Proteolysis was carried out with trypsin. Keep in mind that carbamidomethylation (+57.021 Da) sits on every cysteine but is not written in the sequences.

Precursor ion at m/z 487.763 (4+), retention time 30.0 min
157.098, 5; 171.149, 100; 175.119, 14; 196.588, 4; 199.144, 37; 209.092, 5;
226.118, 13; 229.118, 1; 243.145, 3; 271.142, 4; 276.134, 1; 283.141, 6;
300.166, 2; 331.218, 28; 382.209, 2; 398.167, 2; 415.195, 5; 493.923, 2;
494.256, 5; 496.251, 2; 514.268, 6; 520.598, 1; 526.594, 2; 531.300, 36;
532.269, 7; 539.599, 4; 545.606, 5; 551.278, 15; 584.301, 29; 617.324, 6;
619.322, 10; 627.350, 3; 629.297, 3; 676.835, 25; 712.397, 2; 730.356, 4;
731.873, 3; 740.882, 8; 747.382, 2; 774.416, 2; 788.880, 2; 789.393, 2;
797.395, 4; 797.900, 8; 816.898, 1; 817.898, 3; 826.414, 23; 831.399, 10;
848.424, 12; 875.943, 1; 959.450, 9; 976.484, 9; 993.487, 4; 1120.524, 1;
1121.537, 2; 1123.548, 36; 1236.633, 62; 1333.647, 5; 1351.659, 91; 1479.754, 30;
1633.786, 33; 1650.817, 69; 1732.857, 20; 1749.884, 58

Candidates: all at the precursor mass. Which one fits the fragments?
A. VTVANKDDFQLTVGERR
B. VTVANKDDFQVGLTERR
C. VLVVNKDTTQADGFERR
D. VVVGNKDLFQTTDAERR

Option D. Matched ions (b and y): 3 for A, 3 for B, 2 for C and 15 for D.

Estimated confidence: very high, 99%
Peak assignments:
y1	175.12
y2	331.22
y4	531.30
y7	848.42
y8	976.48
y9	1123.55
y10	1236.63
y11	1351.66
y12	1479.75
y12^3	493.92
y13^2	797.40
y14	1650.82
y15	1749.88
b2	199.14
b7	712.40
y4-NH3	514.27
y5-NH3	629.30
y7-NH3	831.40
y8-NH3	959.45
y11-H2O	1333.65
y12-NH3^2	731.87
y14-NH3	1633.79
y15-NH3	1732.86
a2	171.15
int VG	157.10
int DL	229.12
int NK	243.15
int VGN	271.14
int FQ	276.13
int GNK	300.17
int GNKD	415.20